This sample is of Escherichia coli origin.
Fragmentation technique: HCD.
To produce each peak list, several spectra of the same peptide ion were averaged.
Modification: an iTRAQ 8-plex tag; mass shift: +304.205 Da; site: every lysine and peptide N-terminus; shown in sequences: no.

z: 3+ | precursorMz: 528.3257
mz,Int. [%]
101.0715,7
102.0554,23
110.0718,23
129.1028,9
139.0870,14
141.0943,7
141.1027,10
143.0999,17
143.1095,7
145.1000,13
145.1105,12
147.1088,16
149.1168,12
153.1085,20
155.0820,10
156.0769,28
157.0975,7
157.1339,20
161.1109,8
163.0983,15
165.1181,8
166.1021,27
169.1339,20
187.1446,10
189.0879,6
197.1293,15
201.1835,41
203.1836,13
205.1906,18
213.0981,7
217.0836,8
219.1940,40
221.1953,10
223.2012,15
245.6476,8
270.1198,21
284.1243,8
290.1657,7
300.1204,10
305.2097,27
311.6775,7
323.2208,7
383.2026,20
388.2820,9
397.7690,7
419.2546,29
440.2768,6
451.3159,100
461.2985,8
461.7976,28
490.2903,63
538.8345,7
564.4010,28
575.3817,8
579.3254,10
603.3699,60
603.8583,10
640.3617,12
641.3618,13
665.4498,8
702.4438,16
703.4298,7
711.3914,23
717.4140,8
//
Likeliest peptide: NALVSETIK
P(correct): 0.99
Chemical formula: C56[13C]14H123N17[15N]2O21
Monoisotopic mass: 1581.9551 Da
Bonds covered: 7 of 8
Taxon: Escherichia coli
Order not fixed by the main ion series: S5-E6
Peak annotations:
451.3159	y1
564.4010	y2
665.4498	y3
419.2546	b1
490.2903	b2
603.3699	b3
702.4438	b4
538.8345	y7-NH3^2+
575.3817	a3
102.0554	E immonium
305.2097	intact tag